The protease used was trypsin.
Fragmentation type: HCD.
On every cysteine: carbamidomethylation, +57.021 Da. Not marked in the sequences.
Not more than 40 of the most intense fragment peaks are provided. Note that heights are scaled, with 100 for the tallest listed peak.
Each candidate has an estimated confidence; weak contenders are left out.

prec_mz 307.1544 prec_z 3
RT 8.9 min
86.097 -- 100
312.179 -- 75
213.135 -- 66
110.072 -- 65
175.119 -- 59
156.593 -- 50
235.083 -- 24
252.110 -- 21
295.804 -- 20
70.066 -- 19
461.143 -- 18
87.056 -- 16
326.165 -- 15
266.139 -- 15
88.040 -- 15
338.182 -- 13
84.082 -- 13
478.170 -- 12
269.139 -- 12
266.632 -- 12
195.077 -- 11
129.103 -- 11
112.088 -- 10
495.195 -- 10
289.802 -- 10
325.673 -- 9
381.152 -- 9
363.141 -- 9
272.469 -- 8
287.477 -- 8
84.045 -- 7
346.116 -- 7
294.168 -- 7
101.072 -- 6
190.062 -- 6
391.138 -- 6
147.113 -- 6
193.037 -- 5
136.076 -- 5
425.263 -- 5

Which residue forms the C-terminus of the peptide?
Residue: arginine (R).

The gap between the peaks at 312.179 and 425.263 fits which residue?
That is a gap of 113.084, so it matches leucine or isoleucine (L/I) (residue mass 113.084).

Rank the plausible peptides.
NHQDLHR
ID confidence: good

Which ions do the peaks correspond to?
175.119 -> y1, 312.179 -> y2, 156.593 -> y2++, 425.263 -> y3, 213.135 -> y3++, 269.139 -> y6+++, 252.110 -> b2, 495.195 -> b4, 294.168 -> y2-H2O, 325.673 -> y5-H2O++, 326.165 -> y5-NH3++, 235.083 -> b2-NH3, 363.141 -> b3-NH3, 478.170 -> b4-NH3, 87.056 -> a1, 381.152 -> internal-HQD, 84.045 -> imm Q-NH3, 86.097 -> imm L/I, 88.040 -> imm D, 101.072 -> imm Q, 110.072 -> imm H, 112.088 -> imm R-NH3